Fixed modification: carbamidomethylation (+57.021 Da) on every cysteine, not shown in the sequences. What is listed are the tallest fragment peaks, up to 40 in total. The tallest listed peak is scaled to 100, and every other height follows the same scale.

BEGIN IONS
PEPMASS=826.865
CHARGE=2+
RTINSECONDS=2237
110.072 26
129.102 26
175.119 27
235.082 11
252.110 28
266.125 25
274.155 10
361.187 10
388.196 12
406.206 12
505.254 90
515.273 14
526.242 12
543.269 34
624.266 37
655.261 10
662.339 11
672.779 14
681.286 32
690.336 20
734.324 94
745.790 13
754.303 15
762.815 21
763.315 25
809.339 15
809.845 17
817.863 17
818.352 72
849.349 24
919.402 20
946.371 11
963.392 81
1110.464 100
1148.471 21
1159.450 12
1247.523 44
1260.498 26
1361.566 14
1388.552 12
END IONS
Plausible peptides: {"KYNHFNDGGDCGLR": "99%"}
Matched intensity: 84%
Bond coverage: 9 of 13
Ions assigned: 175.119 (y1), 505.254 (y4), 734.324 (y7), 849.349 (y8), 963.392 (y9), 1110.464 (y10), 1247.523 (y11), 624.266 (y11^2), 1361.566 (y12), 681.286 (y12^2), 762.815 (y13^2), 406.206 (b3), 543.269 (b4), 690.336 (b5), 919.402 (b7), 1148.471 (b10), 946.371 (y9-17), 672.779 (y12-17^2), 754.303 (y13-17^2), 274.155 (b2-18), 388.196 (b3-18), 526.242 (b4-17), 515.273 (a4), 662.339 (a5), 817.863 (precursor-18^2), 818.352 (precursor-17^2), 252.110 (int NH), 110.072 (imm. H), 763.315 (y13^2 M+1)

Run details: Source organism: Dreissena rostriformis bugensis. Sample conditions: material: digestive gland. Proteolysis was carried out with trypsin. Instrument of acquisition: Q Exactive HF-X.